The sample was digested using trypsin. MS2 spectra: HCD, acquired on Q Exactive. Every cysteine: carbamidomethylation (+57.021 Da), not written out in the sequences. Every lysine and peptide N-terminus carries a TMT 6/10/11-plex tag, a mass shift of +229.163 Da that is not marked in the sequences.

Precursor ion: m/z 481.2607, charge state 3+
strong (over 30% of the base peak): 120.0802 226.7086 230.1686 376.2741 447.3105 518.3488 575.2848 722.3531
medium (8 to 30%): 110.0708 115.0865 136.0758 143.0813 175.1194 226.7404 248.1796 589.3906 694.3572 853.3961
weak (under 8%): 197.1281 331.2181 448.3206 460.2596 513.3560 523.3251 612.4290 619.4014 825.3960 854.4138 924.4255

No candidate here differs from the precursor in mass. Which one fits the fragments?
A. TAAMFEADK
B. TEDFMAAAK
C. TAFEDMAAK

Answer: B
The b and y ions that match come to 2 for A, 10 for B and 5 for C.

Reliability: confident
Annotated peaks:
m/z 376.27: y(1) +K
m/z 447.31: y(2) +A
m/z 518.35: y(3) +A
m/z 589.39: y(4) +A
m/z 331.22: b(1) +T
m/z 460.26: b(2) +E
m/z 575.28: b(3) +D
m/z 722.35: b(4) +F
m/z 853.40: b(5) +M
m/z 924.43: b(6) +A
m/z 694.36: a(4)
m/z 825.40: a(5)
m/z 115.09: internal AA-CO
m/z 143.08: internal AA
m/z 120.08: imm F
m/z 230.17: cleaved tag
m/z 448.32: y(2) M+1
m/z 854.41: b(5) M+1